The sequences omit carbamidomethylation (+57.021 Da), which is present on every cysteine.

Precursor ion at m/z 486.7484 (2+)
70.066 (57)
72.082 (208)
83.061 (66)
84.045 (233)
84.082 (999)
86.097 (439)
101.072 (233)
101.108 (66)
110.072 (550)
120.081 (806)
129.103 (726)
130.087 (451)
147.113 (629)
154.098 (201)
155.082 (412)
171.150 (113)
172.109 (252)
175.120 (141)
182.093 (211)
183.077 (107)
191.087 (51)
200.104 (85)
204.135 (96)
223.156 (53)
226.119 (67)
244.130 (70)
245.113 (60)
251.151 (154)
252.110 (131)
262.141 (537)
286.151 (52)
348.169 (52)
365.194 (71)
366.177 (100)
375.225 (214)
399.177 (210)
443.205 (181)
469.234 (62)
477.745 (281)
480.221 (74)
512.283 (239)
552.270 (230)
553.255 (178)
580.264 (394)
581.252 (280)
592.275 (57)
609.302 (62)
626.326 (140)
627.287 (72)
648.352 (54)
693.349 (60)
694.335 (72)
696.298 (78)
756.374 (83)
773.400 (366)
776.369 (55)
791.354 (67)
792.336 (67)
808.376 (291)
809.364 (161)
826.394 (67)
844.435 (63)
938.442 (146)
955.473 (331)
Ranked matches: {"QAFNHLDK": "firm"}
Share of listed intensity explained: 78%
Backbone bonds with an ion: 7 of 7
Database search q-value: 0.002
Protein match: Cysteine protease YraA (yraA1, A0ABY3YVX8)
Residues the ladder does not order: none
Matched peaks: 84.05 = Imm-Q-NH3, 84.08 = Imm-K-NH3, 86.10 = Imm-L/I, 101.07 = a1, 101.11 = Imm-K, 110.07 = Imm-H, 120.08 = Imm-F, 129.10 = y1-H2O, 130.09 = y1-NH3, 147.11 = y1, 172.11 = a2, 182.09 = b2-H2O, 183.08 = b2-NH3, 200.10 = b2, 223.16 = internal-HL-CO, 244.13 = y2-H2O, 245.11 = y2-NH3, 251.15 = internal-HL, 252.11 = internal-NH, 262.14 = y2, 365.19 = internal-NHL, 366.18 = internal-HLD, 375.23 = y3, 399.18 = internal-FNH, 443.21 = b4-H2O, 477.75 = parent-H2O^2+, 480.22 = internal-NHLD, 512.28 = y4, 580.26 = b5-H2O, 581.25 = b5-NH3, 609.30 = y5-NH3, 626.33 = y5, 693.35 = b6-H2O, 694.34 = b6-NH3, 756.37 = y6-NH3, 773.40 = y6, 808.38 = b7-H2O, 809.36 = b7-NH3, 826.39 = b7, 844.44 = y7

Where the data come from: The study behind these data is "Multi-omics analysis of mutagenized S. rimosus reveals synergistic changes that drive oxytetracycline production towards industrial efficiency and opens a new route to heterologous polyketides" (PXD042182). The biological material was derived from Streptomyces rimosus subsp. rimosus. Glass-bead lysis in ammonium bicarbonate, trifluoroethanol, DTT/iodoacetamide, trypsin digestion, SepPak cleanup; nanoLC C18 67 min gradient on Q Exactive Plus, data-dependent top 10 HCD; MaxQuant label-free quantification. Sample details: material: cells. The proteins underwent trypsin digestion. The peak lists were processed by MaxQuant, which moves fragments of known charge to their 1+ m/z.